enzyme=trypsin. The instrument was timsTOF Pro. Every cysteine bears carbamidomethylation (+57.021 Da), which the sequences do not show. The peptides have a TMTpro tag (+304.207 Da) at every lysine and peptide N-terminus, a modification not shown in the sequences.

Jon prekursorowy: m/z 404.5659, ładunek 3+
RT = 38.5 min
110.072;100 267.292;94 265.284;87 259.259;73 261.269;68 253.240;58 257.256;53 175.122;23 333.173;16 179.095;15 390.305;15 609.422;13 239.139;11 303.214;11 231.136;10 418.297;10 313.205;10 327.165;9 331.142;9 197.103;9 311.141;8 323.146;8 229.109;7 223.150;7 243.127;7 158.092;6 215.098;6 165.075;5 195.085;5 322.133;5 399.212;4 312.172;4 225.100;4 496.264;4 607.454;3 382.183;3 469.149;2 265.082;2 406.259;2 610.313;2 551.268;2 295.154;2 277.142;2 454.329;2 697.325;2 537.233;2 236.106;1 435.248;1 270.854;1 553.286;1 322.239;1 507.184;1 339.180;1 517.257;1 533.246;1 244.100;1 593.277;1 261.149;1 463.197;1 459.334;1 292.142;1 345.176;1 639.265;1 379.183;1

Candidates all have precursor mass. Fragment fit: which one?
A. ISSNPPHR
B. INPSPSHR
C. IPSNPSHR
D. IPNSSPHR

Choose C, IPSNPSHR. Matched b and y ions by option: 3 for A, 5 for B, 7 for C and 5 for D.

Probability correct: 99%
Fragment ions: 110.072 is Imm-H; 175.122 is y1; 390.305 is a1; 418.297 is b1; 158.092 is y1-NH3; 399.212 is y3; 312.172 is y2; 496.264 is y4; 382.183 is y3-NH3; 610.313 is y5; 295.154 is y2-NH3; 697.325 is y6; 593.277 is y5-NH3